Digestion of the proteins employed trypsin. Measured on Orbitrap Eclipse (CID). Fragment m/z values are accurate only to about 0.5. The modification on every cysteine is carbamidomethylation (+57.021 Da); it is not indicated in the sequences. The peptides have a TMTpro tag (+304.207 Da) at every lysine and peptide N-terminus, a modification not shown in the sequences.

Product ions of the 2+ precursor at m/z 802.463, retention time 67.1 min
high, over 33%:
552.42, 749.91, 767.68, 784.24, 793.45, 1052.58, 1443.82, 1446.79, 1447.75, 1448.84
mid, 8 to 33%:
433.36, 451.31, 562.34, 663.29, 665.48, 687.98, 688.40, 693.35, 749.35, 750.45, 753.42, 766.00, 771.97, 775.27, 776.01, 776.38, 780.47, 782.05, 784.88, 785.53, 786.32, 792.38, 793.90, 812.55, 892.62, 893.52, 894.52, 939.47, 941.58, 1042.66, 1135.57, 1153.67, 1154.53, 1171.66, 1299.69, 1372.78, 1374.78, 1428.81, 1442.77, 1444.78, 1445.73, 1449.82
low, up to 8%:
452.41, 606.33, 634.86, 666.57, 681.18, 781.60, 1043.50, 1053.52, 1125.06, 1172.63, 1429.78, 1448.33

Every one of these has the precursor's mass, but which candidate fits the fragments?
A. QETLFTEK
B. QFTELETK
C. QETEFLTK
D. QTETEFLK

C, namely QETEFLTK. Matched b and y ions by option: 10 for A, 7 for B, 14 for C and 7 for D.

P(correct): 0.99
Peak assignments: 451.31 -> y1; 552.42 -> y2; 665.48 -> y3; 812.55 -> y4; 941.58 -> y5; 1042.66 -> y6; 1171.66 -> y7; 562.34 -> b2; 663.29 -> b3; 792.38 -> b4; 939.47 -> b5; 1052.58 -> b6; 1153.67 -> b7; 1135.57 -> b7-H2O; 433.36 -> b1 or y1-H2O; 793.45 -> parent-H2O++; 452.41 -> y1 isotope; 666.57 -> y3 isotope; 1043.50 -> y6 isotope; 1053.52 -> b6 isotope; 1154.53 -> b7 isotope; 1172.63 -> y7 isotope